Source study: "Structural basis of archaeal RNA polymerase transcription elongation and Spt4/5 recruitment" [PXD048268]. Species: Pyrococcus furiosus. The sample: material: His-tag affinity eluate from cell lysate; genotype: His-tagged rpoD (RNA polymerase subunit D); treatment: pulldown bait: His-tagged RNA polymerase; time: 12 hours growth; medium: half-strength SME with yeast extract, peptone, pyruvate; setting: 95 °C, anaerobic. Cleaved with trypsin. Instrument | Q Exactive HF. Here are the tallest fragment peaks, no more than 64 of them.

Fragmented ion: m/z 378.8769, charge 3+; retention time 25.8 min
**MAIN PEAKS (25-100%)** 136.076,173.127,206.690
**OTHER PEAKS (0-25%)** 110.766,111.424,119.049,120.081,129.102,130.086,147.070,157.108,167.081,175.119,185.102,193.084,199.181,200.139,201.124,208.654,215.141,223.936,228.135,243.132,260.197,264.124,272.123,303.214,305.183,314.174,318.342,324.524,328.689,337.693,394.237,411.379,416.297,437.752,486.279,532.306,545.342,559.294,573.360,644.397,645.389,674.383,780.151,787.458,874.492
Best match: YPSLEEIKR
ID confidence: 99%
Mods: none
Molecular formula: C51H83N13O16
Calculated monoisotopic mass: 1133.6081 Da
Mass error: +0.7 ppm
Bond coverage: 8 of 8
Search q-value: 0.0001
Measured neutral mass: 1133.609 Da
Labelled peaks: 136.076 is imm(Y) | 173.127 is SL-CO internal | 674.383 is y5 | 874.492 is y7 | 157.108 is y1-H2O | 175.119 is y1 | 303.214 is y2 | 545.342 is y4 | 201.124 is SL internal | 787.458 is y6 | 437.752 is y7²⁺ | 486.279 is y8²⁺ | 324.524 is y8³⁺ | 200.139 is y3-NH3²⁺ | 416.297 is y3 | 328.689 is y5-H2O²⁺ | 337.693 is y5²⁺ | 394.237 is y6²⁺ | 215.141 is LE-CO internal | 243.132 is LE internal | 208.654 is y3²⁺